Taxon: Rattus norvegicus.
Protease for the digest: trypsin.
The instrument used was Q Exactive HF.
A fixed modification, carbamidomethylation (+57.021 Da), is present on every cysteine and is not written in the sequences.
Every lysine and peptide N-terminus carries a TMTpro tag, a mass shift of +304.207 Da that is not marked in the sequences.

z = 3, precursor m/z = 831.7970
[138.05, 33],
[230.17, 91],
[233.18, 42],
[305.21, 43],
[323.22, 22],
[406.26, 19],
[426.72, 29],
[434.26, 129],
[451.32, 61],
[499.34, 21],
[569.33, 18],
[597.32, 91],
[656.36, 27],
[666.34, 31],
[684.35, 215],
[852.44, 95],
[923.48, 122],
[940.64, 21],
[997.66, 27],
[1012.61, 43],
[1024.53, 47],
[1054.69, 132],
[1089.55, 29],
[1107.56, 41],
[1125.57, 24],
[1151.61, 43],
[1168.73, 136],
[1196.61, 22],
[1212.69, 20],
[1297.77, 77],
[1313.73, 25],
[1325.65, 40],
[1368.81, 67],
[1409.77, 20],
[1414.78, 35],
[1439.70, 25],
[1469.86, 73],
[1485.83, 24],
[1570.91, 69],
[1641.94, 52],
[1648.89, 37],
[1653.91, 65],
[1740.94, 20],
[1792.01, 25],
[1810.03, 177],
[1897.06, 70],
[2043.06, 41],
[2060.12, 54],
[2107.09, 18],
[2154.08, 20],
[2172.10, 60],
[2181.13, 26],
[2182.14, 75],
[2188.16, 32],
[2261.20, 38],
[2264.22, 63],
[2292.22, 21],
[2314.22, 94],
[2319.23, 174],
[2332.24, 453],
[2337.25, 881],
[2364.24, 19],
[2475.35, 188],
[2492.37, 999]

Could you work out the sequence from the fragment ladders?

In neutral form, the 3+ precursor at m/z 831.7970 has a mass of 2492.369 Da.

y series | from C-terminus | start H2O + H+ (19.018):
y1 451.32: +432.30 = K(+304.21)
y3 940.64: +489.32 = a mass that would fit G + K(+304.21)
y4 997.66: +57.02 = G
y5 1054.69: +57.03 = G
y6 1168.73: +114.04 = N
y7 1297.77: +129.04 = E
y8 1368.81: +71.04 = A
y9 1469.86: +101.05 = T
y10 1570.91: +101.05 = T
y11 1641.94: +71.03 = A
y13 1810.03: +168.09 = a mass that would fit A + P
y14 1897.06: +87.03 = S
y15 2060.12: +163.06 = Y
Remainder from the last y ion to MH+: 433.26 = E with the terminal +304.21

Start at 1.007 (a proton) and follow the b series from the N-terminus:
b1 434.26: +433.25 = E with the terminal +304.21
b2 597.32: +163.06 = Y
b3 684.35: +87.03 = S
b5 852.44: +168.09 = a mass that would fit A + P
b6 923.48: +71.04 = A
b7 1024.53: +101.05 = T
b8 1125.57: +101.04 = T
b9 1196.61: +71.04 = A
b10 1325.65: +129.04 = E
b11 1439.70: +114.05 = N
b(n) 2043.06: +603.36 = a stretch of undetermined residues
From the last b ion up to MH+ less water: 432.31 = K(+304.21)

That gives EYS{168.09}ATTAENGG{489.32}K; these steps do not settle the rest.

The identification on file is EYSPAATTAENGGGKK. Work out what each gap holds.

PA accounts for the 168.09 gap (calc. 168.090).
GK[+304.2071] accounts for the 489.32 gap (calc. 489.324).
Total: 2492.369 Da calculated, 2492.369 Da from the precursor.

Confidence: firm, 99%
Ions assigned: 451.32 (y(1)+), 940.64 (y(3)+), 997.66 (y(4)+), 499.34 (y(4)++), 1054.69 (y(5)+), 1168.73 (y(6)+), 1297.77 (y(7)+), 1368.81 (y(8)+), 1469.86 (y(9)+), 1570.91 (y(10)+), 1641.94 (y(11)+), 1810.03 (y(13)+), 1897.06 (y(14)+), 2060.12 (y(15)+), 434.26 (b(1)+), 597.32 (b(2)+), 684.35 (b(3)+), 852.44 (b(5)+), 923.48 (b(6)+), 1024.53 (b(7)+), 1125.57 (b(8)+), 1196.61 (b(9)+), 1325.65 (b(10)+), 1439.70 (b(11)+), 2043.06 (b(15)+), 1792.01 (y(13)-H2O+), 666.34 (b(3)-H2O+), 1107.56 (b(8)-H2O+), 406.26 (a(1)+), 569.33 (a(2)+), 656.36 (a(3)+), 305.21 (whole tag)